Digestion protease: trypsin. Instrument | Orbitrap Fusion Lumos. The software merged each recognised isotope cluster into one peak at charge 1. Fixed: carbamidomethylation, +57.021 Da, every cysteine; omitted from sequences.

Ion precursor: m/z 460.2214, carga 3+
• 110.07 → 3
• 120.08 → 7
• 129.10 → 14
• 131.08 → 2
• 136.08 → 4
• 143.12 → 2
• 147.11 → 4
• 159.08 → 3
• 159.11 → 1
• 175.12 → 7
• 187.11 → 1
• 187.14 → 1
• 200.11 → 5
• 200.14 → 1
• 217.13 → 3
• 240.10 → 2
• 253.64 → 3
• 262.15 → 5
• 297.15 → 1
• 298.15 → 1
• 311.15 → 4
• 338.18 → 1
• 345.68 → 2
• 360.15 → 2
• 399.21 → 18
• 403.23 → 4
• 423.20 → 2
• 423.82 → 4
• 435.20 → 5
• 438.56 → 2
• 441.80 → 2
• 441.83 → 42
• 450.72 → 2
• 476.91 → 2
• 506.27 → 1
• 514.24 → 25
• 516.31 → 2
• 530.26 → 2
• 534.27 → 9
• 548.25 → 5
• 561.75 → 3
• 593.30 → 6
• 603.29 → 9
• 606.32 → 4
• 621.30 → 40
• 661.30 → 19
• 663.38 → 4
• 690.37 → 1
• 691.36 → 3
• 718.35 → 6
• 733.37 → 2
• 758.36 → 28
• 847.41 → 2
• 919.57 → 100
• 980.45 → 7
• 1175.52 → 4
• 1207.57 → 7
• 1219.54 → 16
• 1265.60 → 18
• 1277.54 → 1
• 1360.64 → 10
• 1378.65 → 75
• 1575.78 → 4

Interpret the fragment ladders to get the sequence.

For precursor m/z 460.2214 and charge 3+: neutral mass 1377.642 Da.

We read the y series from the C-terminus, starting from water plus a proton (19.018):
y1 175.12: +156.10 = R
y2 262.15: +87.03 = S
y3 399.21: +137.06 = H
y4 514.24: +115.03 = D
y5 661.30: +147.06 = F
y6 758.36: +97.06 = P
From the final y ion to the whole peptide (MH+): 620.29 = a gap, left open

b series, N-terminal residue first, counted from a proton (1.007):
b 435.20: +434.19 = a gap, left open
b 534.27: +99.07 = V
b 621.30: +87.03 = S
b 718.35: +97.05 = P
b 980.45: +262.10 = possibly D + F, or M + M
Interval from the last b ion to the full peptide (MH+ less H2O): 380.19 = a gap, left open

Sequence with mass gaps: [434.19 Da]VSPFDHSR.

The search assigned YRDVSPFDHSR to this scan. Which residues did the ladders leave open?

YRD accounts for the 434.19 gap (calc. 434.191).
Total: 1377.643 Da calculated, 1377.642 Da from the precursor.

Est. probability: 99%
Matched peaks: {"110.07": "Imm-H", "120.08": "Imm-F", "136.08": "Imm-Y", "175.12": "y1", "200.11": "y3++", "262.15": "y2", "311.15": "b5++", "360.15": "int(PFD)", "399.21": "y3", "423.20": "y7++", "435.20": "b3", "506.27": "a4", "514.24": "y4", "534.27": "b4", "593.30": "a5", "603.29": "b5-H2O", "621.30": "b5", "661.30": "y5", "718.35": "b6", "758.36": "y6", "847.41": "b7-H2O", "980.45": "b8", "1378.65": "precursor"}